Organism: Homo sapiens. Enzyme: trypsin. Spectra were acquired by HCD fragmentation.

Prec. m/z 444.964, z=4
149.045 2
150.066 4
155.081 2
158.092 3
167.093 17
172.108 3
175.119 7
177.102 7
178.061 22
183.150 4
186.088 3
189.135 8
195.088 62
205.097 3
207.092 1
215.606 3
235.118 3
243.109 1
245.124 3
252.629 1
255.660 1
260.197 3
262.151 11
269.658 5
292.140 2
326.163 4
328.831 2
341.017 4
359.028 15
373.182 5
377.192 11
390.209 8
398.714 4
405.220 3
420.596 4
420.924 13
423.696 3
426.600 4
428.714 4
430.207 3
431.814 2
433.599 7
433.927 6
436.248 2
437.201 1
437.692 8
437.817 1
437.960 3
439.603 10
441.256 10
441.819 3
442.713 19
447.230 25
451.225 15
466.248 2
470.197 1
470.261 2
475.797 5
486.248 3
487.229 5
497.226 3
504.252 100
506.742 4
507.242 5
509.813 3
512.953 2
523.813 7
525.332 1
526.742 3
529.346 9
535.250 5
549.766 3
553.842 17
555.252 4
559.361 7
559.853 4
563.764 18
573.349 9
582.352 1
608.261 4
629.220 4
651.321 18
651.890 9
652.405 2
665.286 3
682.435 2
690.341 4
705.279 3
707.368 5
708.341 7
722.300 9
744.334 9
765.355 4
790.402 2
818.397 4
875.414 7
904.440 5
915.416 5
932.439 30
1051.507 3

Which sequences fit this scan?
1. GHPIPHGGMQGGFGGQSR (prob. 0.99)

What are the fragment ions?
- y5, 504.25
- b2, 195.09
- y4, 447.23
- b9^2+, 442.71
- y6, 651.32
- b12^2+, 563.76
- a2, 167.09
- b8^2+, 377.19
- y2, 262.15
- y3, 390.21
- y7, 708.34
- y9-H2O, 875.41
- internal GF-CO, 177.10
- y1, 175.12
- y3-NH3, 373.18
- b10^2+ isotope, 507.24
- y5-NH3, 487.23
- b11^2+, 535.25
- b10^2+, 506.74
- b12-NH3^2+, 555.25
- y6^2+, 326.16
- internal PHGGMQ, 608.26
- y2-NH3, 245.12
- y4-NH3^2+, 215.61
- internal HP, 235.12
- y4-NH3, 430.21
- y1-NH3, 158.09
- internal QG, 186.09
- b4, 405.22
- internal GF, 205.10
- b11-NH3^2+, 526.74
- b3, 292.14
- internal QGG, 243.11
- y5^2+, 252.63